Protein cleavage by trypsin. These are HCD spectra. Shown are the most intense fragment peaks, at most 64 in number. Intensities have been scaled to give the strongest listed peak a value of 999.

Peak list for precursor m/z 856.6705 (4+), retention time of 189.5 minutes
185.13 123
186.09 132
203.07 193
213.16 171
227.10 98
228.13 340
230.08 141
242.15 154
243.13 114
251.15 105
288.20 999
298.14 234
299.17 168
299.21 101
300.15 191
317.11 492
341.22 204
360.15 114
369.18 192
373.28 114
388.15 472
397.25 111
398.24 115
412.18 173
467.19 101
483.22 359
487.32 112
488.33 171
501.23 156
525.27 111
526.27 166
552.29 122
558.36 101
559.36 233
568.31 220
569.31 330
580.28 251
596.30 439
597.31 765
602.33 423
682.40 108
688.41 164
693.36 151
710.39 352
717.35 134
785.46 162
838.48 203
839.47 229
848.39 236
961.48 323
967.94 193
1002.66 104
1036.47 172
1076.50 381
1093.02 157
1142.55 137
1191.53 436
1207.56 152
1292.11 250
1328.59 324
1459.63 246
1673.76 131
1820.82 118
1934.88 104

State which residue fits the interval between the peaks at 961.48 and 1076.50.
A gap of 115.02 fits aspartate (D), residue mass 115.03.

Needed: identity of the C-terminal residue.
Arginine (R).

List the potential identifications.
1) SDNALGVALGIEVLHNFTLMHDDIMDQADLR [0.99]

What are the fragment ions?
288.20,y2
317.11,b3
388.15,b4
1191.53,y10
602.33,y5
1076.50,y9
483.22,b5-H2O
228.13,int GVA
1328.59,y11
961.48,y8
1292.11,y22++
1459.63,y12
848.39,y7
341.22,int ALGV
967.94,y16++
203.07,b2
300.15,int GIE
1036.47,y17++
213.16,int VL
299.17,int NAL
1093.02,y18++
501.23,b5
242.15,int ALG
230.08,int DN
1142.55,y19++
717.35,y6
186.09,int NA
1673.76,y14
185.13,int AL
1820.82,y15
360.15,a4
243.13,int IE
251.15,int LH
1934.88,y16

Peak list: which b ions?
b2, b3, b4 and b5.

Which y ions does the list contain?
y2, y5, y6, y7, y8, y9, y10, y11, y12, y14, y15, y16, y17, y18, y19 and y22.

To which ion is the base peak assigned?
The identity of the m/z 288.20 peak is y2: the last 2 residues (LR), charge 1+.

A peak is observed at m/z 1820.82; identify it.
The ion observed at m/z 1820.82 is y15. It represents the last 15 residues (FTLMHDDIMDQADLR), charge 1+.